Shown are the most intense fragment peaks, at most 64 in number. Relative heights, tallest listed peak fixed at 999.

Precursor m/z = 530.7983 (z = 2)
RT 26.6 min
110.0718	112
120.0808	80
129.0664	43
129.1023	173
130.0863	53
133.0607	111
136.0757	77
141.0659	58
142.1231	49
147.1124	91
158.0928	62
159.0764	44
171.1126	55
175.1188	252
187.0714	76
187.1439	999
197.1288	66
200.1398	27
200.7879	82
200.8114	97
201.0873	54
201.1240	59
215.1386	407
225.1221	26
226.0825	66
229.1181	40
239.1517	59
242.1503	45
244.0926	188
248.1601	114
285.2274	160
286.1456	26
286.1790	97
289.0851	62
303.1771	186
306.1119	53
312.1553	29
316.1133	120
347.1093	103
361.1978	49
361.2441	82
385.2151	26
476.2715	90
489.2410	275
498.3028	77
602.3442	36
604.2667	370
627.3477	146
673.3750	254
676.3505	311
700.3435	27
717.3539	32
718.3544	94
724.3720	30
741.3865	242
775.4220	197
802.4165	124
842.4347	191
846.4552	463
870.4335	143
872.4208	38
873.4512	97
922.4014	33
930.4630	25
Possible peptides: {"TLAVAEDLTK": 0.99}
Modified residues: none
Calculated monoisotopic mass: 1059.5812 Da
Mass error: +0.8 ppm
Matched intensity: 42%
Bond coverage: 7 of 9
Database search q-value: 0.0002
Source protein: Pyruvate carboxylase (412876, A0A7M7H120)
Residues whose order the peaks leave open: T1-L2, A5-E6
What each peak is:
187.1439	a2
846.4552	y8
215.1386	b2
676.3505	y6
775.4220	y7
129.1023	y1-18
316.1133	int AED
248.1601	y2
286.1790	b3
147.1124	y1
476.2715	y4
361.2441	y3
197.1288	b2-18
130.0863	y1-17
242.1503	int AVA
700.3435	b7

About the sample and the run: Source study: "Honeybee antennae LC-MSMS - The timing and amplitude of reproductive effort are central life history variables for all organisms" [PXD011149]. The material is from Apis mellifera. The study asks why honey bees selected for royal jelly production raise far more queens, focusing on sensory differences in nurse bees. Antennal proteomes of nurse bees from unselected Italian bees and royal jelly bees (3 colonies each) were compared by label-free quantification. Digestion protease: trypsin. The measurements were made on Q Exactive.